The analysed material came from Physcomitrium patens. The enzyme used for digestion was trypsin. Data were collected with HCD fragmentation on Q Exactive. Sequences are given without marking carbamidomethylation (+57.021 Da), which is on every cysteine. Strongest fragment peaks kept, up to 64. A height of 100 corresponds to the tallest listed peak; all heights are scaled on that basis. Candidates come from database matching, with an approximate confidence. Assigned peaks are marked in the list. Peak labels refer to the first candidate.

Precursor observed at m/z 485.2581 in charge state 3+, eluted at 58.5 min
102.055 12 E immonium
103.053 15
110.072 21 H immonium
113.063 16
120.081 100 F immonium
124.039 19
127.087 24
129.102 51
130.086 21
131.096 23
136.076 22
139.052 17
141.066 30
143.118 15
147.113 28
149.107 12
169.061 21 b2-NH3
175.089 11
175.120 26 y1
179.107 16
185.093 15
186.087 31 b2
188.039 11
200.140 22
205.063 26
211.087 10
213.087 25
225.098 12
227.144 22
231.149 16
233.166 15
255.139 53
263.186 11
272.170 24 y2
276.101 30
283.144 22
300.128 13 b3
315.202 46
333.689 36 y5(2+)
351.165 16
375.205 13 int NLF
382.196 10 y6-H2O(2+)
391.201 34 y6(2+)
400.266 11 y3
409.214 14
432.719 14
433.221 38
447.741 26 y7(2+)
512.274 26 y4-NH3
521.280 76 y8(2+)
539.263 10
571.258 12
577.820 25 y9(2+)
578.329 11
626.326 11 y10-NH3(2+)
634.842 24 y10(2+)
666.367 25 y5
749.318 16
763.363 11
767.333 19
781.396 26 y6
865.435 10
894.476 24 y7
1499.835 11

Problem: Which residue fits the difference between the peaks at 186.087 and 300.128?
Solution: The residue matching the gap of 114.041 is asparagine (N), residue mass 114.043.

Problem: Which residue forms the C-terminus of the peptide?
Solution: R = arginine.

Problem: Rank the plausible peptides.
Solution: ANNLFIDHEKPR 0.99

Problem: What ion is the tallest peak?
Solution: Identity of m/z 120.081: F immonium - the immonium ion of phenylalanine.

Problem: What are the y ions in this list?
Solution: y1, y2, y3, y5, y6, y7, y8, y9 and y10.

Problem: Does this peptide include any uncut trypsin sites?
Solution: No, none.